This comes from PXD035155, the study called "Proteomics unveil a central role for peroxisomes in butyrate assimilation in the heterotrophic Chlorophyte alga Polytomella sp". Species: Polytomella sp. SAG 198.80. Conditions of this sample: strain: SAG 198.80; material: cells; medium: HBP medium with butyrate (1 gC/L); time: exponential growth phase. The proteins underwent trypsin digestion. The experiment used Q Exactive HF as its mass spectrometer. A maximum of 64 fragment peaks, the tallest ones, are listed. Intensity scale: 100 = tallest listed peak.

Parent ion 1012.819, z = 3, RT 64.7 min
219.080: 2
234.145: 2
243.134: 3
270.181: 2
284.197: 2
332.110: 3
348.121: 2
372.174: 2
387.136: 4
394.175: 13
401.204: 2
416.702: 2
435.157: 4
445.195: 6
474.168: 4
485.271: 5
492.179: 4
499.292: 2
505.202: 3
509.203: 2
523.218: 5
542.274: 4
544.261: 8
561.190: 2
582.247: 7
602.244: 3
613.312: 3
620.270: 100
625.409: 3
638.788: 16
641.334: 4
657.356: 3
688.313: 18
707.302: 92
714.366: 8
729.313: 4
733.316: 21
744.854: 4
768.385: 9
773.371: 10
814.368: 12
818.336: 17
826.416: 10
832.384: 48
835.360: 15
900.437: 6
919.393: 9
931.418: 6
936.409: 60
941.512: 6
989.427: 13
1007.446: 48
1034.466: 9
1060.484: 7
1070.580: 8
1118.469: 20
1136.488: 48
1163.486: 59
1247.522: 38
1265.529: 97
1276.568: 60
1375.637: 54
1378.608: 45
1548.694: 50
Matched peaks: [(620.270, "y5+"), (1265.529, "y11+"), (707.302, "y6+"), (936.409, "y8+"), (1276.568, "b12+"), (1163.486, "b11+"), (1375.637, "b13+"), (1007.446, "y9+"), (832.384, "b8+"), (1136.488, "y10+"), (1378.608, "y12+"), (1247.522, "y11-H2O+"), (733.316, "b7+"), (1118.469, "y10-H2O+"), (818.336, "y7-NH3+"), (835.360, "y7+"), (989.427, "y9-H2O+"), (394.175, "y3+"), (814.368, "b8-H2O+"), (768.385, "b8-CH4SO+"), (445.195, "internal SDEI"), (523.218, "y4+"), (492.179, "b5+"), (435.157, "b4+"), (474.168, "b5-H2O+"), (332.110, "internal SDE"), (243.134, "internal EI"), (505.202, "y4-H2O+"), (234.145, "y2+"), (348.121, "b3+"), (284.197, "internal IGL"), (372.174, "internal IEE"), (219.080, "b2+"), (270.181, "internal VIG")]
Rank 1: AM[Oxidation]ESGQLVSDEIVIGLIEEATQSPEC[Carbamidomethyl]SK (high, 99%)
Elemental formula: C126H210N32O50S2
Bond coverage: 20 of 27
From protein: adenylate kinase (PPAR00522_LOCUS13274, A0A7S0V1Q0)
Position in protein: 80-107
Precursor neutral mass: 3035.435 Da
Residues whose order the peaks leave open: A1-M2, Q6-L7, S9-E11, I14-L16, S27-K28